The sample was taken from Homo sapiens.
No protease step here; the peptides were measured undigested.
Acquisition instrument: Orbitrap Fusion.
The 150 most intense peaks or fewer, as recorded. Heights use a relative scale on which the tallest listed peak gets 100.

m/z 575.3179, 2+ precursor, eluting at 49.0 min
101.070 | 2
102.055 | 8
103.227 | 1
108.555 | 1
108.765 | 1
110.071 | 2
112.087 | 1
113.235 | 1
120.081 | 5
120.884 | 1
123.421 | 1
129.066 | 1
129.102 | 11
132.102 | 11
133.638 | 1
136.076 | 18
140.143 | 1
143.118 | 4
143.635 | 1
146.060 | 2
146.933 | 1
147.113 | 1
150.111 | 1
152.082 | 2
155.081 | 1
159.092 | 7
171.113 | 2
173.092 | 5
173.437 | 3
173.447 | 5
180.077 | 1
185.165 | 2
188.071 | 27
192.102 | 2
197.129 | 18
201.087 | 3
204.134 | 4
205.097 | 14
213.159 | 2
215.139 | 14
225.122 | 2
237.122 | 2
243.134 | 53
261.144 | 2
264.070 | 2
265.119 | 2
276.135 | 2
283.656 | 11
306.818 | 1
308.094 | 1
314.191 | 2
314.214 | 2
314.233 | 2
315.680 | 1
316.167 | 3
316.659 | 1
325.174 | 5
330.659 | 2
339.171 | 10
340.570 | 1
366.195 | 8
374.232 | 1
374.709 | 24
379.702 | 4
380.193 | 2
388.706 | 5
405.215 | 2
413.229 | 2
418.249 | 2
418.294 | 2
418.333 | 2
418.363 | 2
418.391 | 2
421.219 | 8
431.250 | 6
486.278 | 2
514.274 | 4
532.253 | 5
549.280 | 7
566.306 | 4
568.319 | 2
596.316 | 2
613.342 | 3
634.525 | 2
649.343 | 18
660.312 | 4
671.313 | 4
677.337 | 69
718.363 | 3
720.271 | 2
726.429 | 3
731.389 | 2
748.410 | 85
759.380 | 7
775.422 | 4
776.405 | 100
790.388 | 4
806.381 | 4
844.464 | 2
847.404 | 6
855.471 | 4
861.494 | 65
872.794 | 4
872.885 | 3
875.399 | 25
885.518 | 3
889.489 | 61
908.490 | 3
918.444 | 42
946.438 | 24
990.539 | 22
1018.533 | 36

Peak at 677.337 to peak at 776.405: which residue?
The two peaks differ by 99.068; this matches valine (V), residue mass 99.068.

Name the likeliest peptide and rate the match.
YTRQQVLEL
Confidence in the match: high, 99%
Could also be: none found

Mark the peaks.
{"101.070": "imm Q", "102.055": "imm E", "112.087": "imm R-NH3", "132.102": "y1", "136.076": "imm Y", "185.165": "internal-VL-CO", "213.159": "internal-VL", "237.122": "a2", "243.134": "y2-H2O", "261.144": "y2", "265.119": "b2", "330.659": "b5-NH3^2", "339.171": "b5^2", "374.232": "y3", "379.702": "b6-H2O^2", "380.193": "b6-NH3^2", "388.706": "b6^2", "413.229": "internal-RQQ", "421.219": "b3", "514.274": "internal-TRQQ", "532.253": "b4-NH3", "549.280": "b4", "566.306": "parent-H2O^2", "649.343": "a5", "660.312": "b5-NH3", "677.337": "b5", "748.410": "a6", "759.380": "b6-NH3", "776.405": "b6", "861.494": "a7", "885.518": "y7", "889.489": "b7", "990.539": "a8", "1018.533": "b8"}